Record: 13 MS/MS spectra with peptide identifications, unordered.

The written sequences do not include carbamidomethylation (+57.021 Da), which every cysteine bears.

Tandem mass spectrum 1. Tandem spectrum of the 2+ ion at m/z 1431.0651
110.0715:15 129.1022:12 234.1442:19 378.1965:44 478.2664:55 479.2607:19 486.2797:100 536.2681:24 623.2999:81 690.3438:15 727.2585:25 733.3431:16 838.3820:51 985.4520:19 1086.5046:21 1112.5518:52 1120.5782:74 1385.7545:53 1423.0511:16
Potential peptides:
* GNSSDHEGCWNEESWTFSQSGTSGSK [0.90]
Explained peaks:
234.1442	y2
378.1965	y4
536.2681	y6
623.2999	y7
838.3820	y9
985.4520	y10
1086.5046	y11
727.2585	b7
129.1022	y1-H2O
733.3431	y8-H2O
110.0715	Imm-H

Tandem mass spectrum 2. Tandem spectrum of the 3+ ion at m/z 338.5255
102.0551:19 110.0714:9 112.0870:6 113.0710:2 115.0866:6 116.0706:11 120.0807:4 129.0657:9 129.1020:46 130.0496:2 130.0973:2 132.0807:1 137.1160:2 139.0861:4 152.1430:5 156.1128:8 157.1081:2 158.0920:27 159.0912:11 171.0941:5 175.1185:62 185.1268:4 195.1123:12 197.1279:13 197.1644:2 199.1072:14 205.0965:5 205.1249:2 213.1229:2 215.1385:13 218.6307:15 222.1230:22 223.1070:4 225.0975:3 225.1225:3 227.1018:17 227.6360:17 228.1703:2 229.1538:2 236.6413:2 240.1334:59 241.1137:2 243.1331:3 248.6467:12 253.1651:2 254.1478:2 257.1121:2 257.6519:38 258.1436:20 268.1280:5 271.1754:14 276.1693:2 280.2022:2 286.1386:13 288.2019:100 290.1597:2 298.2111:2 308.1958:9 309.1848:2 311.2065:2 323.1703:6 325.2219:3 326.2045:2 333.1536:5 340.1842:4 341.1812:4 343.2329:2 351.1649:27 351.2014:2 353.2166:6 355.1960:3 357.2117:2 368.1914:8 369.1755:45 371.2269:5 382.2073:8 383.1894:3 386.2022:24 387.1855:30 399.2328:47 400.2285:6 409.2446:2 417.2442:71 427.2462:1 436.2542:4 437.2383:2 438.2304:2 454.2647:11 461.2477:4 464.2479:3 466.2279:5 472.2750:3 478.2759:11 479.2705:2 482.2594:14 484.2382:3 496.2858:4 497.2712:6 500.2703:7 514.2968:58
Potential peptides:
* EKEIPELR [0.99]
Explained peaks:
175.1185	y1
288.2019	y2
417.2442	y3
514.2968	y4
257.6519	y4^2+
258.1436	b2
387.1855	b3
500.2703	b4
157.1081	y1-H2O
158.0920	y1-NH3
271.1754	y2-NH3
399.2328	y3-H2O
496.2858	y4-H2O
497.2712	y4-NH3
248.6467	y4-H2O^2+
240.1334	b2-H2O
369.1755	b3-H2O
482.2594	b4-H2O
290.1597	b5-H2O^2+
102.0551	a1
472.2750	a4
199.1072	internal PE-CO
215.1385	internal EI-CO
225.1225	internal EI-H2O
227.1018	internal PE
243.1331	internal EI
340.1842	internal EIP
353.2166	internal KEI-H2O
371.2269	internal KEI
112.0870	Imm-R-NH3

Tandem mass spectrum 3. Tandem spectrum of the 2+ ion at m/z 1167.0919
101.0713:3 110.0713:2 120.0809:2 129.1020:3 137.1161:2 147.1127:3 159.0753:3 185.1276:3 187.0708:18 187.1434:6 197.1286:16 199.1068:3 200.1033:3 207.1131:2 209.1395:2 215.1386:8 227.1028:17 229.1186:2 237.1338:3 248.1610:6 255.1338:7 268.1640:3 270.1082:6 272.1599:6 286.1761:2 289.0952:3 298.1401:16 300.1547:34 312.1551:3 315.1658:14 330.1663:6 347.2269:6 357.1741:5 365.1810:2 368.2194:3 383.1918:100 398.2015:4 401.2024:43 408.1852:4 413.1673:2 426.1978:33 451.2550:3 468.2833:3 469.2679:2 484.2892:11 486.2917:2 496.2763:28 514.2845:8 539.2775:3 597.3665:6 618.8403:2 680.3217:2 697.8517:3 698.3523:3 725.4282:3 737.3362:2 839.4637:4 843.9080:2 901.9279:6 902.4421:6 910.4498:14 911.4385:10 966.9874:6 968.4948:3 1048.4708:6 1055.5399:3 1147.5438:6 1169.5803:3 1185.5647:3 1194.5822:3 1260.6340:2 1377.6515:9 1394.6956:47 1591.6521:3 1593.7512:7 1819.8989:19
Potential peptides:
* DALTLPEAQPQNSENGALHVTK [0.99]
Explained peaks:
147.1127	y1
248.1610	y2
347.2269	y3
484.2892	y4
597.3665	y5
725.4282	y7
839.4637	y8
1055.5399	y10
1169.5803	y11
1394.6956	y13
697.8517	y13^2+
1819.8989	y17
910.4498	y17^2+
966.9874	y18^2+
187.0708	b2
300.1547	b3
401.2024	b4
514.2845	b5
129.1020	y1-H2O
1377.6515	y13-NH3
901.9279	y17-NH3^2+
383.1918	b4-H2O
496.2763	b5-H2O
1147.5438	b11-NH3
1260.6340	b12-H2O
159.0753	a2
272.1599	a3
486.2917	a5
185.1276	internal AL
187.1434	internal LT-CO
197.1286	internal LT-H2O
199.1068	internal PE-CO
200.1033	internal AQ
209.1395	internal HV-CO
215.1386	internal LT
227.1028	internal PE
237.1338	internal HV
268.1640	internal ALT-H2O
286.1761	internal ALT
298.1401	internal PEA
426.1978	internal PEAQ
101.0713	Imm-Q
110.0713	Imm-H
698.3523	y13^2+ M+1

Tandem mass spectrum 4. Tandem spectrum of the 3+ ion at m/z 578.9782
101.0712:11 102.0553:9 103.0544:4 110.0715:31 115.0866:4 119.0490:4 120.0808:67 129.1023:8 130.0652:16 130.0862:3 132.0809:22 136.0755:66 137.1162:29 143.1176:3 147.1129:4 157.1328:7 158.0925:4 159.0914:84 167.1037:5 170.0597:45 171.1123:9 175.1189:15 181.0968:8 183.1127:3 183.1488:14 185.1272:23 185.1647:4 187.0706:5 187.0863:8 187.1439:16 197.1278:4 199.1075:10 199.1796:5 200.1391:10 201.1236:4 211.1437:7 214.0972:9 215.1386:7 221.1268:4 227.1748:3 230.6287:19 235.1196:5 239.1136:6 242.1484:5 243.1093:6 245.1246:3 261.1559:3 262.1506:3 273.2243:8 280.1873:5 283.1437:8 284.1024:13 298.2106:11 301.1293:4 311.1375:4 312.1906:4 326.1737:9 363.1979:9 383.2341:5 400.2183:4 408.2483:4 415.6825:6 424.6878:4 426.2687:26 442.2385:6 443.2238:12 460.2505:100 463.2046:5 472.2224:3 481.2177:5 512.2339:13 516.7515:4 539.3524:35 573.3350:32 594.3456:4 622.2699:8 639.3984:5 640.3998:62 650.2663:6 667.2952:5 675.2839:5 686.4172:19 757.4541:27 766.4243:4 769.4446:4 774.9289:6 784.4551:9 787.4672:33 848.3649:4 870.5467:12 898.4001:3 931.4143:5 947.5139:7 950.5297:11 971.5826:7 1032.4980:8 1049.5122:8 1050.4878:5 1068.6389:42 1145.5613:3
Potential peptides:
* WNQTHPTIAILPTSR [0.99]
Explained peaks:
175.1189	y1
262.1506	y2
363.1979	y3
460.2505	y4
230.6287	y4^2+
573.3350	y5
686.4172	y6
757.4541	y7
870.5467	y8
971.5826	y9
1068.6389	y10
774.9289	y14^2+
301.1293	b2
667.2952	b5
1049.5122	b9
158.0925	y1-NH3
245.1246	y2-NH3
442.2385	y4-H2O
443.2238	y4-NH3
594.3456	y11-H2O^2+
284.1024	b2-NH3
650.2663	b5-NH3
848.3649	b7-NH3
424.6878	b7-NH3^2+
516.7515	b9-NH3^2+
1145.5613	b10-NH3
298.2106	internal IAI
312.1906	internal PTI
481.2177	internal NQTH
101.0712	Imm-Q
110.0715	Imm-H
159.0914	Imm-W

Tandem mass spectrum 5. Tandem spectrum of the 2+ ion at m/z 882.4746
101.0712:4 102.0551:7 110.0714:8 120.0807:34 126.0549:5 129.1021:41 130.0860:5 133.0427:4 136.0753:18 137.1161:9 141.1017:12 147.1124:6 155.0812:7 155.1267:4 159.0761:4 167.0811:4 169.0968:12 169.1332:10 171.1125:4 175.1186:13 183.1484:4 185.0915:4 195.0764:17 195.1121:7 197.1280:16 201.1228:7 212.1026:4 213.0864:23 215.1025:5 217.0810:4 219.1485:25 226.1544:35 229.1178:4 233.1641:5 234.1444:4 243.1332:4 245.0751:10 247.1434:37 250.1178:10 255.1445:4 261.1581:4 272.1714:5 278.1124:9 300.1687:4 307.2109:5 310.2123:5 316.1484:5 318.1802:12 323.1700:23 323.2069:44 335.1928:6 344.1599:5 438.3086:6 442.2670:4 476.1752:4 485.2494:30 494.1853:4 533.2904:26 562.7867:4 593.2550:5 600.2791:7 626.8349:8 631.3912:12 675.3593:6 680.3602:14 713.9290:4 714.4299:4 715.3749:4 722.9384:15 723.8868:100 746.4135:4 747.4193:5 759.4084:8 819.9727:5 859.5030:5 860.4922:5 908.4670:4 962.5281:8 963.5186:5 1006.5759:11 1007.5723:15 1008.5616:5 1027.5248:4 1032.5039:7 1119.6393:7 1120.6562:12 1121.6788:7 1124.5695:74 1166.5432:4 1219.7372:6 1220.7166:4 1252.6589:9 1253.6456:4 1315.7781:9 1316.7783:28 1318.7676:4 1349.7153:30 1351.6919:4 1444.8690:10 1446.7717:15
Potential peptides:
* VFAPPKPSNILDYFR [0.99]
Explained peaks:
175.1186	y1
485.2494	y3
600.2791	y4
1027.5248	y8
1124.5695	y9
562.7867	y9^2+
1252.6589	y10
626.8349	y10^2+
1349.7153	y11
675.3593	y11^2+
1446.7717	y12
723.8868	y12^2+
759.4084	y13^2+
247.1434	b2
318.1802	b3
715.3749	y12-NH3^2+
300.1687	b3-H2O
219.1485	a2
323.2069	internal PPK
120.0807	Imm-F
136.0753	Imm-Y

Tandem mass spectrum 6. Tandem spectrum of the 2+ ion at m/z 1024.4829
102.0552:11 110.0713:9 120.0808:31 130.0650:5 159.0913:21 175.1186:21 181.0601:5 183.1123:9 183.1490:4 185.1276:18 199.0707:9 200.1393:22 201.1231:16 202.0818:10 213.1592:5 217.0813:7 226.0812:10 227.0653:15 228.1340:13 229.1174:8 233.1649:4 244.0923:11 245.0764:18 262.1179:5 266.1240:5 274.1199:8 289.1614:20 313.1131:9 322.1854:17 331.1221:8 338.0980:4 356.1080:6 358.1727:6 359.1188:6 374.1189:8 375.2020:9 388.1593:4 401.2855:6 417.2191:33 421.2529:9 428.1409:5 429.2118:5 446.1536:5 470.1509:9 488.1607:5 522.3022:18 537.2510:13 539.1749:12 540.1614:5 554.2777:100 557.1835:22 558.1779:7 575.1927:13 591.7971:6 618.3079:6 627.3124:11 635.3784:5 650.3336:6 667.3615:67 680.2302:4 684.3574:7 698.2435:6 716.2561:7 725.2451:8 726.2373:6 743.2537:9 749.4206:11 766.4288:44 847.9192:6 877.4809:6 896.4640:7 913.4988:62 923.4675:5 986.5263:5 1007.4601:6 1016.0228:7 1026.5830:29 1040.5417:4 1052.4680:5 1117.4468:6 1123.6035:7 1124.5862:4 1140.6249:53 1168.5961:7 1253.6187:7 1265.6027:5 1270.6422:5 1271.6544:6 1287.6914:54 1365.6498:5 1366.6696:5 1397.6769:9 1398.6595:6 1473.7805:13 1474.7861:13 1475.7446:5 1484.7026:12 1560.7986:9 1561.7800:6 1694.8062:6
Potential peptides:
* EDENSWFNLFVIHQNR [0.99]
Explained peaks:
175.1186	y1
289.1614	y2
417.2191	y3
554.2777	y4
667.3615	y5
766.4288	y6
913.4988	y7
1026.5830	y8
1140.6249	y9
1287.6914	y10
1473.7805	y11
1560.7986	y12
245.0764	b2
374.1189	b3
488.1607	b4
575.1927	b5
537.2510	y4-NH3
650.3336	y5-NH3
896.4640	y7-NH3
1123.6035	y9-NH3
227.0653	b2-H2O
356.1080	b3-H2O
470.1509	b4-H2O
557.1835	b5-H2O
1117.4468	b9-H2O
102.0552	a1
217.0813	a2
200.1393	internal NL-CO
202.0818	internal NS
213.1592	internal VI
226.0812	internal EN-H2O
228.1340	internal NL
244.0923	internal EN
262.1179	internal FN
266.1240	internal HQ
274.1199	internal SW
313.1131	internal ENS-H2O
331.1221	internal ENS
359.1188	internal DEN
375.2020	internal FNL
388.1593	internal NSW
446.1536	internal DENS
110.0713	Imm-H
120.0808	Imm-F
159.0913	Imm-W
1474.7861	y11 M+1

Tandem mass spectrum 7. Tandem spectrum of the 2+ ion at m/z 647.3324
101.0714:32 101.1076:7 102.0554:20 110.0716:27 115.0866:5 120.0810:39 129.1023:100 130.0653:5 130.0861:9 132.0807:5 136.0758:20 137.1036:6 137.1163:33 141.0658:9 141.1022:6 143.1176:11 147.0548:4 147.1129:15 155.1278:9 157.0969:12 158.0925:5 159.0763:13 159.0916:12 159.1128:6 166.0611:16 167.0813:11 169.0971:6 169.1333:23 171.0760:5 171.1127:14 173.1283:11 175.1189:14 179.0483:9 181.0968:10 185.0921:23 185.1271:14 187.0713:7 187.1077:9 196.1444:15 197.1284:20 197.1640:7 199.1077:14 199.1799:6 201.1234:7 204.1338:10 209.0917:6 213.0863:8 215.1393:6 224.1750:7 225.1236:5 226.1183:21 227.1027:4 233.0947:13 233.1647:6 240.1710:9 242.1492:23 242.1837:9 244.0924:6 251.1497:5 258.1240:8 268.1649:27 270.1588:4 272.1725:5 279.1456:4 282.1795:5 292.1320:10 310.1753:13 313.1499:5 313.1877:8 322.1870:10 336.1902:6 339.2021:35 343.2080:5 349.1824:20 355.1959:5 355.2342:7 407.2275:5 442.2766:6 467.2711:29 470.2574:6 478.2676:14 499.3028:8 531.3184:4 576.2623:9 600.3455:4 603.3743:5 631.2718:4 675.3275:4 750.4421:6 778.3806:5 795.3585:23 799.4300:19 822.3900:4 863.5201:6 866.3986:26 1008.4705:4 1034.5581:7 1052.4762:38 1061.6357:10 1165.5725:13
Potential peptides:
* KLWAFPSDSSR [0.99]
Explained peaks:
175.1189	y1
349.1824	y3
795.3585	y7
866.3986	y8
1052.4762	y9
1165.5725	y10
242.1837	b2
499.3028	b4
158.0925	y1-NH3
631.2718	y6-NH3
224.1750	b2-H2O
101.1076	a1
120.0810	Imm-F
159.0916	Imm-W

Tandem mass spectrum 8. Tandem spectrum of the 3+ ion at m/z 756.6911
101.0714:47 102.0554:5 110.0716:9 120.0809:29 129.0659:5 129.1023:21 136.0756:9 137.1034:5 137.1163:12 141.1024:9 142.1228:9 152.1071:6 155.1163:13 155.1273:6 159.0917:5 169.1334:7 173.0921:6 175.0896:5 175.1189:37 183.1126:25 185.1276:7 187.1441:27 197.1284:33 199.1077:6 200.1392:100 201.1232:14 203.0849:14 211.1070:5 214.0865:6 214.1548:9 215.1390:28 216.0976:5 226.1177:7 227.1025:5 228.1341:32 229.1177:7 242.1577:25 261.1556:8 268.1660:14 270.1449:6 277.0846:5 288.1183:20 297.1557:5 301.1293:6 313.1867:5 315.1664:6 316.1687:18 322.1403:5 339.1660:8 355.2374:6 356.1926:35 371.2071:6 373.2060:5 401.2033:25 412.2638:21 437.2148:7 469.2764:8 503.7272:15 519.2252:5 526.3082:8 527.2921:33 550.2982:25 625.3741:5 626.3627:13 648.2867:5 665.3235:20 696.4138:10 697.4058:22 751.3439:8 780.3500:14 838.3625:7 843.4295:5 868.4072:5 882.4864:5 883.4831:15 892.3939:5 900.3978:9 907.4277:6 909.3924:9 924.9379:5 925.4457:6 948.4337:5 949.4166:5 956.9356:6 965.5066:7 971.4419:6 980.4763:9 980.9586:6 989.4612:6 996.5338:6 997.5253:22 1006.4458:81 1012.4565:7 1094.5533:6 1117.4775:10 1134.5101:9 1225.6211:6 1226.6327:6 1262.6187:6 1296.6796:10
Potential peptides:
* NLQLFM[Oxidation]ENKQPEDDLFDR [0.99]
Explained peaks:
175.1189	y1
437.2148	y3
550.2982	y4
665.3235	y5
780.3500	y6
909.3924	y7
1006.4458	y8
503.7272	y8^2+
1134.5101	y9
900.3978	y14^2+
956.9356	y15^2+
228.1341	b2
356.1926	b3
469.2764	b4
1262.6187	b10
1117.4775	y9-NH3
924.9379	y15-CH4SO^2+
948.4337	y15-NH3^2+
1012.4565	y16-NH3^2+
211.1070	b2-NH3
339.1660	b3-NH3
907.4277	b15-H2O^2+
980.9586	b16-H2O^2+
200.1392	a2
519.2252	internal M[Oxidation]ENK
101.0714	Imm-Q
102.0554	Imm-E
120.0809	Imm-F
925.4457	y15-CH4SO^2+ M+1

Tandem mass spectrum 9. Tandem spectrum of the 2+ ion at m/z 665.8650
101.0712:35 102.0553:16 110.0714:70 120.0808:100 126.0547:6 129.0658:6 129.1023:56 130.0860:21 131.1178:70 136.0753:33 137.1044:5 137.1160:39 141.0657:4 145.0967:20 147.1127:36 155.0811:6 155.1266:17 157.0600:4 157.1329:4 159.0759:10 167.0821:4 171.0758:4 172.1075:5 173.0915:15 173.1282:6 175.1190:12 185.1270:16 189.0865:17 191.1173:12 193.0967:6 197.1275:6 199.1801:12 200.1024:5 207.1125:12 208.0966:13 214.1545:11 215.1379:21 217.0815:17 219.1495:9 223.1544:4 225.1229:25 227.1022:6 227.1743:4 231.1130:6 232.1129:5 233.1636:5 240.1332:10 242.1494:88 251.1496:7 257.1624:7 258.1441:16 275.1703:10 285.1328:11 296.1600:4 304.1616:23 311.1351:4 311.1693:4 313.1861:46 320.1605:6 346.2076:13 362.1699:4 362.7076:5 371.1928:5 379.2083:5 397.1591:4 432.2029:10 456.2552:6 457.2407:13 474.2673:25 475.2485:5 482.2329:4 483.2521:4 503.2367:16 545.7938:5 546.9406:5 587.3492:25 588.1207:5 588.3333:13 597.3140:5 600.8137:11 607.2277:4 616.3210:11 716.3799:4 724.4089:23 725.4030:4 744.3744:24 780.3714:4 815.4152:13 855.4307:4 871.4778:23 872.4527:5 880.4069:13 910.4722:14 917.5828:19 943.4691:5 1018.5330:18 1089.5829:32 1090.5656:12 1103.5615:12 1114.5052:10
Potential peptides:
* LQAFFHIQAQK [0.99]
Explained peaks:
147.1127	y1
275.1703	y2
346.2076	y3
474.2673	y4
587.3492	y5
724.4089	y6
362.7076	y6^2+
871.4778	y7
1089.5829	y9
242.1494	b2
313.1861	b3
744.3744	b6
129.1023	y1-H2O
130.0860	y1-NH3
257.1624	y2-H2O
258.1441	y2-NH3
456.2552	y4-H2O
457.2407	y4-NH3
600.8137	y10-NH3^2+
225.1229	b2-NH3
296.1600	b3-NH3
214.1545	a2
172.1075	internal QA-CO
200.1024	internal QA
223.1544	internal HI-CO
251.1496	internal HI
285.1328	internal FH
379.2083	internal HIQ
432.2029	internal FFH
503.2367	internal AFFH
101.0712	Imm-Q
110.0714	Imm-H
120.0808	Imm-F

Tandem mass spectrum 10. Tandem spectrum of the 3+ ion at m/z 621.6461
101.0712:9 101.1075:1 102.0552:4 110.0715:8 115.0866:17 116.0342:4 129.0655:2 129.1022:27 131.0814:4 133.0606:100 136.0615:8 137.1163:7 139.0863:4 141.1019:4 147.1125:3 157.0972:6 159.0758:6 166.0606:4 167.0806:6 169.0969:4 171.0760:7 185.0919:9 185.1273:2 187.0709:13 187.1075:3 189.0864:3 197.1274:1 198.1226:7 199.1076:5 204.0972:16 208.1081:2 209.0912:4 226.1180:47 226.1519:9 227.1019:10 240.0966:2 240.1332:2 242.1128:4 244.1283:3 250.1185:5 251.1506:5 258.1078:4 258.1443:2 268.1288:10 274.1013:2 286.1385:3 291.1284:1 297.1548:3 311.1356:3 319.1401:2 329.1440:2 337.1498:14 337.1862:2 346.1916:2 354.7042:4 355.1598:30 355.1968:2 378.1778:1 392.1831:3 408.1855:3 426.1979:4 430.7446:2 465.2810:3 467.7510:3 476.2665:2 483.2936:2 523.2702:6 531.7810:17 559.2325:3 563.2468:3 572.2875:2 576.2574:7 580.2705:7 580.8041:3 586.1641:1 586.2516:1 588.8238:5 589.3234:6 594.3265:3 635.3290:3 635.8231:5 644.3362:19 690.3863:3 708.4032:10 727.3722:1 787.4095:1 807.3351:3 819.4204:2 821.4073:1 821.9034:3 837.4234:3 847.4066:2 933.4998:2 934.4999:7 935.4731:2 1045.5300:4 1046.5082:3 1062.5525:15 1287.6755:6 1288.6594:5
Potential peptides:
* KPKEPQPEQPQPSTSAN [0.98]
Explained peaks:
133.0606	y1
204.0972	y2
291.1284	y3
576.2574	y6
226.1519	b2
483.2936	b4
708.4032	b6
354.7042	b6^2+
934.4999	b8
467.7510	b8^2+
1062.5525	b9
531.7810	b9^2+
1287.6755	b11
644.3362	b11^2+
116.0342	y1-NH3
187.0709	y2-NH3
274.1013	y3-NH3
559.2325	y6-NH3
465.2810	b4-H2O
690.3863	b6-H2O
346.1916	b6-NH3^2+
1045.5300	b9-NH3
523.2702	b9-NH3^2+
635.3290	b11-H2O^2+
635.8231	b11-NH3^2+
727.3722	b13-H2O^2+
821.4073	b15-H2O^2+
821.9034	b15-NH3^2+
101.1075	a1
131.0814	internal SA-CO
157.0972	internal PS-CO
159.0758	internal SA
167.0806	internal PS-H2O
171.0760	internal ST-H2O
185.0919	internal PS
189.0864	internal ST
198.1226	internal PQ-CO
199.1076	internal EP-CO
209.0912	internal EP-H2O
226.1180	internal PQ
227.1019	internal EP
240.0966	internal EQ-H2O
240.1332	internal KE-H2O
258.1078	internal EQ
258.1443	internal KE
268.1288	internal PST-H2O
286.1385	internal PST
337.1498	internal EPQ-H2O
337.1862	internal PKE-H2O
355.1598	internal EPQ
355.1968	internal PKE
580.2705	internal PQPEQ
101.0712	Imm-Q
102.0552	Imm-E

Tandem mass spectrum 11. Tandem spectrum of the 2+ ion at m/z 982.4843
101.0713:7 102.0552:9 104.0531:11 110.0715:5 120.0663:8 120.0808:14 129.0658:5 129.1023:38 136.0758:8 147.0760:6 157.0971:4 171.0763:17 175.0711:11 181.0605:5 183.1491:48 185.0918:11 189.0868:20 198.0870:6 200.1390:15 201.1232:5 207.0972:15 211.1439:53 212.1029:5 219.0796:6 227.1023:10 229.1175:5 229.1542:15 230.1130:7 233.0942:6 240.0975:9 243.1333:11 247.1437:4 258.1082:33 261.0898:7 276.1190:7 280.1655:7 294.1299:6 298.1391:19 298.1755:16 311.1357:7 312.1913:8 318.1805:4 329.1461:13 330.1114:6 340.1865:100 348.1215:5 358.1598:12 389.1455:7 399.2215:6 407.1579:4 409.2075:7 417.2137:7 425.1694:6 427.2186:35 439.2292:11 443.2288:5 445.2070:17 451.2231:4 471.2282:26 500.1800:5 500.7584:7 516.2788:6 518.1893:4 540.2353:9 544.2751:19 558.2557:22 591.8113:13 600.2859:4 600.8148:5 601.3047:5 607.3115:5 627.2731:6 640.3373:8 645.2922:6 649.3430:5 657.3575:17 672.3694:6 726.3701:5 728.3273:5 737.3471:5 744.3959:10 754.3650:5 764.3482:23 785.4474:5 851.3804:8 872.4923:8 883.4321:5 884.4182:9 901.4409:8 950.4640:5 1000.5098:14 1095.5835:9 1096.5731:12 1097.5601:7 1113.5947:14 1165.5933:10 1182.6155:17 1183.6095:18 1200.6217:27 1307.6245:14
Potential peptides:
* QEAKPEAFVLSPLEMSST [0.99]
Explained peaks:
120.0663	y1
207.0972	y2
294.1299	y3
425.1694	y4
764.3482	y7
851.3804	y8
258.1082	b2
329.1461	b3
754.3650	b7
901.4409	b8
1000.5098	b9
500.7584	b9^2+
1113.5947	b10
1200.6217	b11
600.8148	b11^2+
649.3430	b12^2+
102.0552	y1-H2O
189.0868	y2-H2O
276.1190	y3-H2O
407.1579	y4-H2O
240.0975	b2-H2O
311.1357	b3-H2O
439.2292	b4-H2O
737.3471	b7-NH3
883.4321	b8-H2O
884.4182	b8-NH3
1095.5835	b10-H2O
1096.5731	b10-NH3
1182.6155	b11-H2O
591.8113	b11-H2O^2+
640.3373	b12-H2O^2+
101.0713	a1
230.1130	a2
280.1655	internal LSP-H2O
298.1391	internal PEA
298.1755	internal LSP
318.1805	internal AFV
330.1114	internal EMS-H2O
340.1865	internal PLE
348.1215	internal EMS
427.2186	internal SPLE
445.2070	internal PEAF
471.2282	internal PLEM
544.2751	internal PEAFV
558.2557	internal PLEMS
645.2922	internal PLEMSS
657.3575	internal PEAFVL
104.0531	Imm-M
120.0808	Imm-F
1183.6095	b11-H2O M+1

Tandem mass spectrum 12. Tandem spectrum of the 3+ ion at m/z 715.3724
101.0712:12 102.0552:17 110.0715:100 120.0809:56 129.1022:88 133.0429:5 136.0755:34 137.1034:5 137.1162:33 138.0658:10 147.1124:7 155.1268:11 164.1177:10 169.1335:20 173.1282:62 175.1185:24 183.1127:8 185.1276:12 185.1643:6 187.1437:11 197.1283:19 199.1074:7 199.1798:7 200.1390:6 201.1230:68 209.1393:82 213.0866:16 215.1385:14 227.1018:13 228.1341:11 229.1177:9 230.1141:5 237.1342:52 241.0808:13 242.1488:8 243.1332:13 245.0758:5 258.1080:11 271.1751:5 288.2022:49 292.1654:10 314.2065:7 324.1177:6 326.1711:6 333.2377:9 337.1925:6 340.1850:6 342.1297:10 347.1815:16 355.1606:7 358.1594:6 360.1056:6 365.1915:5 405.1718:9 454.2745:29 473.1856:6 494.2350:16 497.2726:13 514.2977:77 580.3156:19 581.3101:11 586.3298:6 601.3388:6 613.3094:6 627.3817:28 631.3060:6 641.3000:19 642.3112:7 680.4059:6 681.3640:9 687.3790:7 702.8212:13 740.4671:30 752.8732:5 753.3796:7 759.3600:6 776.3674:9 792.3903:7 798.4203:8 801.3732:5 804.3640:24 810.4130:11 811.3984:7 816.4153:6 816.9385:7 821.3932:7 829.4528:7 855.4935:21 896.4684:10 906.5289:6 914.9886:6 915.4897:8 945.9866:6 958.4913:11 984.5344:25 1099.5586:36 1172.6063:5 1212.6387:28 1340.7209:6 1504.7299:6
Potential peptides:
* HVQEFYKLDEDIIPELR [0.99]
Explained peaks:
175.1185	y1
288.2022	y2
514.2977	y4
627.3817	y5
740.4671	y6
855.4935	y7
984.5344	y8
1099.5586	y9
1212.6387	y10
237.1342	b2
365.1915	b3
494.2350	b4
641.3000	b5
804.3640	b6
702.8212	b11^2+
759.3600	b12^2+
271.1751	y2-NH3
497.2726	y4-NH3
816.9385	y13-H2O^2+
347.1815	b3-H2O
209.1393	a2
337.1925	a3
613.3094	a5
776.3674	a6
199.1074	internal PE-CO
200.1390	internal VQ-CO
201.1230	internal LD-CO
215.1385	internal EL-CO
227.1018	internal PE
228.1341	internal VQ
229.1177	internal LD
230.1141	internal QE-CO
243.1332	internal EL
245.0758	internal DE
258.1080	internal QE
292.1654	internal YK
340.1850	internal IPE
358.1594	internal LDE
360.1056	internal DED
473.1856	internal LDED
101.0712	Imm-Q
102.0552	Imm-E
110.0715	Imm-H
120.0809	Imm-F
136.0755	Imm-Y

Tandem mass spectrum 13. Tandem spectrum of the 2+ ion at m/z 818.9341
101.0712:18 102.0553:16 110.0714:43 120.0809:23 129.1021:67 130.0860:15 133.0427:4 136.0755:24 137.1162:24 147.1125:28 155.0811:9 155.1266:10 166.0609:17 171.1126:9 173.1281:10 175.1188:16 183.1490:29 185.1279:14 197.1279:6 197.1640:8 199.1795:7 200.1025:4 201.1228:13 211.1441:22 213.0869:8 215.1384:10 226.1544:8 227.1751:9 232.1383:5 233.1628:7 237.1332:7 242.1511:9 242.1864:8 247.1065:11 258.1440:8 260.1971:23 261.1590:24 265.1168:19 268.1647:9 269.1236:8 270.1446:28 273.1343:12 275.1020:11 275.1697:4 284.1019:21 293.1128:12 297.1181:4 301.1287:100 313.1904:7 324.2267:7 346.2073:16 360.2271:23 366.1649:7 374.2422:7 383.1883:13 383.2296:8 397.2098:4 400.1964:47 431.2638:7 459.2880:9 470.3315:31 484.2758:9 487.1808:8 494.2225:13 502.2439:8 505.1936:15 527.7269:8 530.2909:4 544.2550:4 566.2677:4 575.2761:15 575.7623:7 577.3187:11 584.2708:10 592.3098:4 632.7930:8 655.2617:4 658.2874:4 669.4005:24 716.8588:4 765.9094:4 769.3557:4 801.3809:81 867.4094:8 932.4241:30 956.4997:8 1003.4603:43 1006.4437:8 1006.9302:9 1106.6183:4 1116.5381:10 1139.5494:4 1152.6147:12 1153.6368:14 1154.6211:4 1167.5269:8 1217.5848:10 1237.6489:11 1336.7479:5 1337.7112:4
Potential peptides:
* YHVMANHNSLPILK [0.99]
Explained peaks:
147.1125	y1
260.1971	y2
470.3315	y4
1106.6183	y10
1237.6489	y11
1336.7479	y12
301.1287	b2
400.1964	b3
527.7269	b9^2+
1167.5269	b10
584.2708	b10^2+
632.7930	b11^2+
129.1021	y1-H2O
130.0860	y1-NH3
242.1864	y2-H2O
575.2761	b10-H2O^2+
575.7623	b10-NH3^2+
273.1343	a2
324.2267	internal LPI
110.0714	Imm-H
136.0755	Imm-Y

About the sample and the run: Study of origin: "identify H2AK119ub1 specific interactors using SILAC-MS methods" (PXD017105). The origin of the sample is Homo sapiens. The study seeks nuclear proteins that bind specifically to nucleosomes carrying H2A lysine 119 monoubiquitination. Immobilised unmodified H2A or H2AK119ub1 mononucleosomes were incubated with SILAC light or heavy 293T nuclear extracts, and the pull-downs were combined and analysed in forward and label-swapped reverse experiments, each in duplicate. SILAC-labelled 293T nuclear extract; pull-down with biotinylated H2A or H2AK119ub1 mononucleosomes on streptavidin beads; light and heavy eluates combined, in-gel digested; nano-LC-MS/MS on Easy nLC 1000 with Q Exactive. Recorded for this sample: strain: HEK293T; material: nuclear extract pull-down; extract: mononucleosome pull-down, in-gel digest; bait: H2AK119ub1 mononucleosome and unmodified H2A mononucleosome mixed. The proteins had been digested by trypsin. Acquisition: HCD on Q Exactive.